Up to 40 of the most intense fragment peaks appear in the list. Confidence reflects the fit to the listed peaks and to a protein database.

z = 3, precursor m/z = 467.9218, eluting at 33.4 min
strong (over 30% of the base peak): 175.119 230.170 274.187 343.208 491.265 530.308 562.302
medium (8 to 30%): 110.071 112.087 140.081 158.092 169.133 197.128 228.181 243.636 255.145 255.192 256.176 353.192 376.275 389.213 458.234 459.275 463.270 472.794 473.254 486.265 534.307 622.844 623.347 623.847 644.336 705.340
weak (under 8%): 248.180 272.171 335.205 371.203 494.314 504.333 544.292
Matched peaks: 175.119 y(1) +R, 274.187 y(2) +V, 389.213 y(3) +N[Deamidated], 486.265 y(4) +P, 243.636 y(4)++, 644.336 y(6) +AS, 491.265 b(3) +[TMT6plex]-SSS, 562.302 b(4) +A, 158.092 y(1)-NH3, 256.176 y(2)-H2O, 371.203 y(3)-H2O, 473.254 b(3)-H2O, 544.292 b(4)-H2O, 463.270 a(3), 534.307 a(4), 169.133 PV-CO internal, 197.128 PV internal, 112.087 immonium R-NH3, 230.170 whole tag
Proposed sequence: [TMT6plex]-SSSAPVASPN[Deamidated]VR 0.99
PTMs: a TMT 6/10/11-plex tag on the N-terminus and deamidation on N10
Chemical formula: C56[13C]4H101N16[15N]O21
Calculated mass: 1400.7462 Da
Precursor mass error: -1.9 ppm
Backbone bonds with an ion: 7 of 11
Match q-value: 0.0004

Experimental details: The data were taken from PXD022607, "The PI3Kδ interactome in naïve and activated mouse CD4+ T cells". The sample analysed here came from Mus musculus. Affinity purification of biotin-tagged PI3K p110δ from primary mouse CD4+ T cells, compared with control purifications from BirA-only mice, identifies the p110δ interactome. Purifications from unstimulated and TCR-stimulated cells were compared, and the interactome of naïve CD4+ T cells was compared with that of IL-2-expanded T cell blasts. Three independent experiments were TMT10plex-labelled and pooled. Recorded for this sample: material: CD4+ T cell blasts; extract: streptavidin affinity purification; mixed: p110δ-AviTag vs control pull-down, unstimulated vs TCR-stimulated. Protease for the digest: trypsin. The spectra come from Q Exactive Plus, and fragmentation was by HCD.